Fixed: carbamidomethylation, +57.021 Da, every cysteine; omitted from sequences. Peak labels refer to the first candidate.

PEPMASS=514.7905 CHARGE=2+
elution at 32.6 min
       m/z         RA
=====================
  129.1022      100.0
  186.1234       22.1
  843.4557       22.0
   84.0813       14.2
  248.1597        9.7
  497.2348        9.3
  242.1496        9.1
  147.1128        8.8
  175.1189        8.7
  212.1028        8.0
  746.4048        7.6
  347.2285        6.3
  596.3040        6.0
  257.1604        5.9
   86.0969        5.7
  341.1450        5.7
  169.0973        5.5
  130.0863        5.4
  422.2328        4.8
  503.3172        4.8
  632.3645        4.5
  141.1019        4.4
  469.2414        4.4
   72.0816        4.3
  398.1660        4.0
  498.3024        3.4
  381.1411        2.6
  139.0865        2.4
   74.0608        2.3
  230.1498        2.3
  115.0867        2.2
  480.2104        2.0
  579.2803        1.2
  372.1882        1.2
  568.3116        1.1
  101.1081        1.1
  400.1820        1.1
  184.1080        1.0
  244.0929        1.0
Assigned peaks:
72.0816: immonium V
74.0608: immonium T
84.0813: immonium K-NH3
101.1081: immonium K
129.1022: y1-H2O
130.0863: y1-NH3
147.1128: y1
169.0973: b2-NH3
186.1234: b2
230.1498: y2-H2O
248.1597: y2
341.1450: PNE internal
347.2285: y3
398.1660: PNEG internal
400.1820: NEGV internal
422.2328: y8++
469.2414: KPNE internal
497.2348: PNEGV internal
503.3172: y5
596.3040: PNEGVV internal
632.3645: y6
746.4048: y7
843.4557: y8
What it could be: {"GKPNEGVVTK": "99%"}
Mods: none
Molecular formula: C44H77N13O15
Intensity explained: 81%
Cleavages seen: 7 of 9
Protein: Aminomethyltransferase (LOC100809241, I1MR41)
Residues: 386-395
Protein's organism: Glycine max

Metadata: The sample under study is from Glycine max. Sample details: material: leaf; setting: growth chamber, vermiculite; time: 28 days after planting. Cleaved with trypsin. MS instrument: Q Exactive HF.